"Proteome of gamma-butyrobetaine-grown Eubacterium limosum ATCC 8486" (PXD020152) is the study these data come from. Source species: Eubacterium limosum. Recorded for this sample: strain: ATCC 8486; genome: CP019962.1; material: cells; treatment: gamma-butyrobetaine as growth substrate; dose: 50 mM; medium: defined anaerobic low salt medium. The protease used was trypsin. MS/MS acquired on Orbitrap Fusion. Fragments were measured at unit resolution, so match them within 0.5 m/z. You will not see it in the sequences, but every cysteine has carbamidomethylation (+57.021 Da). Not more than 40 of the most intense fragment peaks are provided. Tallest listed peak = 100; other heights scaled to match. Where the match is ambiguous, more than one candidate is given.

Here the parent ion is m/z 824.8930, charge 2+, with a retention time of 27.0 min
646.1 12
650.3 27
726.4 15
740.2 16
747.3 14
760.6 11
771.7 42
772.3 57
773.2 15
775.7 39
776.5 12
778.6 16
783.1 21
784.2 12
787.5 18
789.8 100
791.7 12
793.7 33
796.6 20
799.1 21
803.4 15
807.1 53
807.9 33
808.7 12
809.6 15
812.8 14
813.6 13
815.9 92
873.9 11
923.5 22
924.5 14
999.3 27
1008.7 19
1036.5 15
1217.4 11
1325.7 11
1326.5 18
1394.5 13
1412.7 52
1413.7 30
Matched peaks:
  650.3 y6
  726.4 b6
  775.7 y14²⁺
  815.9 prec-H2O²⁺
  923.5 y9
  924.5 y9 M+1
  999.3 b9
  1036.5 y10
  1217.4 b11
  1325.7 y12
  1412.7 y13
  1413.7 y13 M+1
Sequence: VHSECLTGDAFGSIR
Est. probability: 99%
Modified residues: only the fixed ones | Calculated mass: 1647.7675 Da | Precursor mass error: +2.4 ppm | Intensity explained: 35% | Bond coverage: 7 of 14 | Measured neutral mass: 1647.771 Da | Residues the ladder does not order: E4-C5, T7-D9, A10-F11, G12-R15